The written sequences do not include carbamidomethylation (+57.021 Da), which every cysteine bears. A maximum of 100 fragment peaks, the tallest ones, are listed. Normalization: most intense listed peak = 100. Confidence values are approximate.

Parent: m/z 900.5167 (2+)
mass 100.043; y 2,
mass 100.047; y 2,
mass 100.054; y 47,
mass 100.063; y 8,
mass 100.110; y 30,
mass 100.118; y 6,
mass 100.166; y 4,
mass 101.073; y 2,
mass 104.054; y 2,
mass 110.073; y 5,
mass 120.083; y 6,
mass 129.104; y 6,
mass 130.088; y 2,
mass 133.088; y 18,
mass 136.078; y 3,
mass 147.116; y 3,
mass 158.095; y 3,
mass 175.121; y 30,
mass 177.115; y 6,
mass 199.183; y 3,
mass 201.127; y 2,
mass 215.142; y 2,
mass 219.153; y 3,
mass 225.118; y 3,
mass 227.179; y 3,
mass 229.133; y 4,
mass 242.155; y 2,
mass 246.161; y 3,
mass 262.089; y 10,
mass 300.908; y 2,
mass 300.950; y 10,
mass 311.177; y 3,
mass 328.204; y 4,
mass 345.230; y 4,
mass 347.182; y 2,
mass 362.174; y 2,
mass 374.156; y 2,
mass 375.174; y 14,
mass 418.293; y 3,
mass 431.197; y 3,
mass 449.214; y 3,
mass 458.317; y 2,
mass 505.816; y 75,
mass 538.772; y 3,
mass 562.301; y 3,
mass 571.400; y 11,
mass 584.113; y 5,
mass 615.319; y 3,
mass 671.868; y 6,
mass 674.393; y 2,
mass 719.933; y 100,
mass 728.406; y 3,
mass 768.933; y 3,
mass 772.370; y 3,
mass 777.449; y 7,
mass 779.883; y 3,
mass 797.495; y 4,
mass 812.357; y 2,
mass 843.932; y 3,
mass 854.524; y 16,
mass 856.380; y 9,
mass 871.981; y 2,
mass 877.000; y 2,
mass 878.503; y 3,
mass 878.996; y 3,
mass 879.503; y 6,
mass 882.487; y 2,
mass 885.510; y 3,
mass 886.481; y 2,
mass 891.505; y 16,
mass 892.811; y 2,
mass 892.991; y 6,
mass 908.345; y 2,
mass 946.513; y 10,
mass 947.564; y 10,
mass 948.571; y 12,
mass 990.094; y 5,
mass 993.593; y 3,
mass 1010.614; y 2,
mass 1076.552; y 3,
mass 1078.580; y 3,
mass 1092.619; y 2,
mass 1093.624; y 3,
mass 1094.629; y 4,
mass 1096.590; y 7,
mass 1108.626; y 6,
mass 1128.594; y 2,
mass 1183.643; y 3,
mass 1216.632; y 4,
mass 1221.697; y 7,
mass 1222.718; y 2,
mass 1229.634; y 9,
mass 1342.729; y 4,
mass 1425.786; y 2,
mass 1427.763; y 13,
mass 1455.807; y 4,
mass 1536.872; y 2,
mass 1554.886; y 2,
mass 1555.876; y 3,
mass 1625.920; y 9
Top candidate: VFDSLLDRGPELIVAR - 0.99
Theoretical neutral mass: 1798.9941 Da; Mass error: +13.7 ppm; Intensity explained: 53%; Backbone bonds with an ion: 12 of 15; Measured neutral mass: 1799.019 Da
Assigned peaks:
120.083: imm(F)
158.095: y_1-NH3
175.121: y_1
199.183: internal LL-CO
201.127: internal SL
219.153: a_2
227.179: internal LL
229.133: b_2-H2O
246.161: y_2
328.204: y_3-NH3
345.230: y_3
362.174: b_3
431.197: b_4-H2O
449.214: b_4
458.317: y_4
505.816: y_9++
562.301: b_5
571.400: y_5
615.319: b_11++
671.868: b_12++
719.933: y_13++
728.406: b_13++
768.933: b_14-H2O++
777.449: y_14++
797.495: y_7
854.524: y_8
891.505: precursor-H2O++
946.513: b_8
993.593: y_9-NH3
1010.614: y_9
1108.626: y_10-NH3
1221.697: y_11-NH3
1229.634: b_11
1342.729: b_12
1455.807: b_13
1536.872: b_14-H2O
1554.886: b_14
1555.876: b_14 isotope
1625.920: b_15

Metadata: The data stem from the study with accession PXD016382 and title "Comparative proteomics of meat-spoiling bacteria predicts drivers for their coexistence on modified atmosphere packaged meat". Sample conditions: material: bacterial cells; medium: meat simulation medium; time: exponential growth phase. The protease used was trypsin. Instrument and fragmentation method: Q Exactive HF-X, HCD.